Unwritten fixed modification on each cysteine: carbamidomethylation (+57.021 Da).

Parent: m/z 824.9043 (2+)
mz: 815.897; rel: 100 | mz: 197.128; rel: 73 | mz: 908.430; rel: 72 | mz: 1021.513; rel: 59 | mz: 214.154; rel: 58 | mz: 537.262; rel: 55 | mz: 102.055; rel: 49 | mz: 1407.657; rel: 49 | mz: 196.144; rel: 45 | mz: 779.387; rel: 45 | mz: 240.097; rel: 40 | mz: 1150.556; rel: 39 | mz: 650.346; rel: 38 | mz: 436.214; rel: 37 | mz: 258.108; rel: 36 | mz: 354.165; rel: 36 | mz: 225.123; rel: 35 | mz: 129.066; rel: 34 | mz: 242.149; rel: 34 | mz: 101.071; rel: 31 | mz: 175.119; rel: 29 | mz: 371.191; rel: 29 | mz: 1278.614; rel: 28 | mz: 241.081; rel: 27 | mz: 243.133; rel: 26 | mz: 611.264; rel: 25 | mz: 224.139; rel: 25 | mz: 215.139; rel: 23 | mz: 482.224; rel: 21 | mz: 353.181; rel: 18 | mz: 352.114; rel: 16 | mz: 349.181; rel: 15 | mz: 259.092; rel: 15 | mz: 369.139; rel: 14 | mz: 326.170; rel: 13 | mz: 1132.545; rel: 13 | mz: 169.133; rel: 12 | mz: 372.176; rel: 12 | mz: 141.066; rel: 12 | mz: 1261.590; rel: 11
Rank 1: QLEQELEELTSSSR
Conf.: almost certain, 99%
Error: -0.7 ppm
Matched intensity: 89%
Measured neutral mass: 1647.794 Da
Residues whose order the peaks leave open: Q1-L2
Annotated peaks:
815.897  p-H2O^2
197.128  int. LT-H2O
908.430  y8
1021.513  y9
214.154  a2
537.262  y5
102.055  E immonium
1407.657  y12
779.387  y7
240.097  int. EQ-H2O
1150.556  y10
650.346  y6
436.214  y4
258.108  int. EQ
354.165  b3-NH3
225.123  b2-NH3
242.149  b2
101.071  a1
175.119  y1
371.191  b3
1278.614  y11
241.081  int. EE-H2O
243.133  int. LE
611.264  b5-NH3
224.139  b2-H2O
215.139  int. LT
482.224  b4-NH3
353.181  b3-H2O
349.181  y3
259.092  int. EE
1132.545  y10-H2O
372.176  int. ELE
1261.590  y11-NH3

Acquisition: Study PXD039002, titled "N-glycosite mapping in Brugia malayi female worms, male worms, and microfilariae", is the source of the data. The origin of the sample is Brugia malayi. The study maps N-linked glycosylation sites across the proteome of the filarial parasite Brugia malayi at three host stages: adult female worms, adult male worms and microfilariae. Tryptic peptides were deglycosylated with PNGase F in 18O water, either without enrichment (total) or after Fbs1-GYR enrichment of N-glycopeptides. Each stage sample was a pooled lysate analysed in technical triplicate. Sample details: material: whole worms; time: adult male; treatment: PNGase F deglycosylation in 18O water; extract: total tryptic peptides (no enrichment). Digestion enzyme: trypsin. MS/MS acquired on Q Exactive.